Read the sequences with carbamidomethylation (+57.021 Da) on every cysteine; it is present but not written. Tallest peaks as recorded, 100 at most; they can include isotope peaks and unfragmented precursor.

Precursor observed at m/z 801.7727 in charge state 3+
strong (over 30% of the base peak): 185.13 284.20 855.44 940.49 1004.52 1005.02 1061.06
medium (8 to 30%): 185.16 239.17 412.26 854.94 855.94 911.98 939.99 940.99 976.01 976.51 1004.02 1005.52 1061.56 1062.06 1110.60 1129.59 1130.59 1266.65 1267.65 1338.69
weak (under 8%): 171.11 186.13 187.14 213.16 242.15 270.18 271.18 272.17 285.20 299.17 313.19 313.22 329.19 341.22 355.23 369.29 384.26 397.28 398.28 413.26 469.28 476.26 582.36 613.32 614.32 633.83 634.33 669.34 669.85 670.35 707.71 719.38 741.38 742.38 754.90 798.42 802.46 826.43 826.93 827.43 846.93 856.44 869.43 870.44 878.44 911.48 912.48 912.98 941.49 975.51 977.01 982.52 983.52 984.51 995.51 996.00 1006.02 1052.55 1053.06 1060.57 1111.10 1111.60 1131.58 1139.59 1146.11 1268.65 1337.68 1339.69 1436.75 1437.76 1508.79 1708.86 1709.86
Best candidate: IAVIGAGIGGSAVAHFLQQHFGPR
Confidence: 99%
Alternatives: none
Mods: none | Molecular formula: C110H171N33O28 | Error: -0.4 ppm | Share of listed intensity explained: 35% | Neutral mass: 2402.296 Da
Interpreted peaks: 185.13 [b2] | 186.13 [b2 iso1] | 242.15 [internal-IGA] | 270.18 [internal-VIG] | 272.17 [y2] | 284.20 [b3] | 285.20 [b3 iso1] | 299.17 [internal-IGAG] | 329.19 [y3] | 341.22 [internal-AVIG] | 369.29 [a4] | 397.28 [b4] | 398.28 [b4 iso1] | 476.26 [y4] | 582.36 [b7] | 613.32 [y5] | 614.32 [y5 iso1] | 633.83 [y10 2+] | 669.34 [y11 2+] | 741.38 [y6] | 742.38 [y6 iso1] | 826.43 [y15 2+] | 826.93 [y15 2+ iso1] | 827.43 [y15 2+ iso2] | 854.94 [y16 2+] | 869.43 [y7] | 870.44 [y7 iso1] | 911.48 [y17 2+] | 939.99 [y18 2+] | 975.51 [y19 2+] | 982.52 [y8] | 983.52 [y8 iso1] | 995.51 [y20-NH3 2+] | 996.00 [y20-NH3 2+ iso1] | 1004.02 [y20 2+] | 1060.57 [y21 2+] | 1129.59 [y9] | 1130.59 [y9 iso1] | 1266.65 [y10] | 1337.68 [y11] | 1436.75 [y12] | 1708.86 [y16] | 1709.86 [y16 iso1]

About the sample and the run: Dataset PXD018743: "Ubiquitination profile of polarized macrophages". The origin of the sample is Mus musculus. Urea lysis, DTT reduction, iodoacetamide alkylation, trypsin digestion, C18 desalting, K-ε-GG antibody enrichment (PTMScan); nanoLC on 30 cm C18 column, Q Exactive Plus data-dependent top 10, positive mode. Sample conditions: material: macrophages; treatment: lipopolysaccharide; extract: K-ε-GG ubiquitin remnant peptide enrichment. The sample was digested using trypsin. Ions fragmented via HCD.